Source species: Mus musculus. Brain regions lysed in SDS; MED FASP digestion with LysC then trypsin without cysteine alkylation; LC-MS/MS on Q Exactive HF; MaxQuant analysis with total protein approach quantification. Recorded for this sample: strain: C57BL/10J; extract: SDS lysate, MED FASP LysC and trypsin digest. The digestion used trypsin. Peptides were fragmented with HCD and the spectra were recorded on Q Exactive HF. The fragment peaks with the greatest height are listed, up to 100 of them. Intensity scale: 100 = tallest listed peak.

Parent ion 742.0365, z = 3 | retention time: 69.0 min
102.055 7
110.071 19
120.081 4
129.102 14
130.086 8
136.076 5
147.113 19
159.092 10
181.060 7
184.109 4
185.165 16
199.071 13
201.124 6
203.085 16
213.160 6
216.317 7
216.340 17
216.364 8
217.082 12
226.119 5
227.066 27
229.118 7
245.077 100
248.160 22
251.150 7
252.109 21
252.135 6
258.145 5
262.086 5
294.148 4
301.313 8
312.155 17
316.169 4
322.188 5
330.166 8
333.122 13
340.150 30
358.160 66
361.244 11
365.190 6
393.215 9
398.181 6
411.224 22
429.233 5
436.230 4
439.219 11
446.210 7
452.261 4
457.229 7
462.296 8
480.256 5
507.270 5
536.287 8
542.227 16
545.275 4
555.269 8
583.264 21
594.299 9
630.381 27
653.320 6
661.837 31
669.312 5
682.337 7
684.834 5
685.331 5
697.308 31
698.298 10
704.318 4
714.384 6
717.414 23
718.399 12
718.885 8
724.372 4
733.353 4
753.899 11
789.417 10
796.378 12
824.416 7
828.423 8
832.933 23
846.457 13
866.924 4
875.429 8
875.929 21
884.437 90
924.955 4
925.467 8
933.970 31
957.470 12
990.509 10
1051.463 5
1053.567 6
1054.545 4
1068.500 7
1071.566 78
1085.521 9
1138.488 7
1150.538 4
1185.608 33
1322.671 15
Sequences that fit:
- EDLVCSAALHNPQESPATLTK, probability 0.99
Modified residues: none; Chemical formula: C94H154N26O34S; Precursor mass error: +1.6 ppm; Share of listed intensity explained: 71%; Protein match: Reticulon-4 (Rtn4, Q99P72); Location: 315-335; Protein's organism: Mus musculus; Stretches of unproven order: E1-D2, A8-L9, P12-Q13, P16-A17
Peak annotations: 102.055: a1 | 110.071: Imm-H | 129.102: y1-H2O | 130.086: y1-NH3 | 147.113: y1 | 185.165: internal-LV-CO | 201.124: internal-DL-CO | 203.085: internal-VC | 213.160: internal-LV | 217.082: a2 | 226.119: internal-PQ | 227.066: b2-H2O | 229.118: internal-DL | 245.077: b2 | 248.160: y2 | 251.150: internal-LH | 252.109: internal-HN | 262.086: internal-CSA | 316.169: internal-LVC | 322.188: internal-ALH | 330.166: a3 | 333.122: internal-CSAA | 340.150: b3-H2O | 358.160: b3 | 361.244: y3 | 365.190: internal-LHN | 429.233: a4 | 436.230: internal-ALHN | 439.219: b4-H2O | 457.229: b4 | 462.296: y4 | 536.287: y10^2 | 542.227: b5-H2O | 630.381: y6 | 653.320: y12-NH3^2 | 661.837: y12^2 | 717.414: y7 | 753.899: y14^2 | 789.417: y15^2 | 824.416: y16-NH3^2 | 832.933: y16^2 | 846.457: y8 | 875.429: y17-H2O^2 | 875.929: y17-NH3^2 | 884.437: y17^2 | 925.467: y18-NH3^2 | 933.970: y18^2 | 990.509: y19^2 | 1054.545: y10-NH3 | 1071.566: y10 | 1185.608: y11 | 1322.671: y12
Probable co-eluting peptide: NPWQEYNYLQK (2+, m/z 741.85): 398.181: b3 | 828.423: y6 | 957.470: y7 | 1085.521: y8